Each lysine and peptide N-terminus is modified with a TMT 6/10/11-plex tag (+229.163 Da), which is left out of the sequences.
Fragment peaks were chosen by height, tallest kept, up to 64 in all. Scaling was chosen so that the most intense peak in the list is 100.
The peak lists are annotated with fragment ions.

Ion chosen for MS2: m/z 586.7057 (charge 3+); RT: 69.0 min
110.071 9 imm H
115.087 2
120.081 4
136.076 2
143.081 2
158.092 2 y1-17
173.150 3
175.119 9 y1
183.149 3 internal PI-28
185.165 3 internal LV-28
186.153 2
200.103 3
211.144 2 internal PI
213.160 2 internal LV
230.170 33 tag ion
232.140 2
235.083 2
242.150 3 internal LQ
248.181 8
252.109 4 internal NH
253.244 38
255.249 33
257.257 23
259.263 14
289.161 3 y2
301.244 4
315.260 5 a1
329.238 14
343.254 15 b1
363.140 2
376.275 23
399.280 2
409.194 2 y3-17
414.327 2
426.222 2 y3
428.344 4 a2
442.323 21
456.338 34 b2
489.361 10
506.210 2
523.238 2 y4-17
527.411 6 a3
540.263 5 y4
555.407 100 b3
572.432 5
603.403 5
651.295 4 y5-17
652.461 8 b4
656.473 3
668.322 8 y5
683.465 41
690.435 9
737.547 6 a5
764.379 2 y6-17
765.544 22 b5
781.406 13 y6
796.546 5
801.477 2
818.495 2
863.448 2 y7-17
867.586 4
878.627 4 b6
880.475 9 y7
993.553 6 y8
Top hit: LLVPIIVLQNHNR 99%
Modified residues: only the fixed ones
Theoretical neutral mass: 1757.0879 Da
Mass error: +4.2 ppm
Explained intensity: 53%
Cleavages seen: 12 of 12
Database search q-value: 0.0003
Residues the ladder does not order: none

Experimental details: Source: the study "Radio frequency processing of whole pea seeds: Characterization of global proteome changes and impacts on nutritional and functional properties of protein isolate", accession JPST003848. The sample material stems from Lathyrus oleraceus subsp. oleraceus. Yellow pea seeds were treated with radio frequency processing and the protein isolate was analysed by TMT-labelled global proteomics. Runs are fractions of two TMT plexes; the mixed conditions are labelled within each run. Conditions of this sample: material: seed protein isolate. Protease: trypsin. MS/MS acquired on Q Exactive.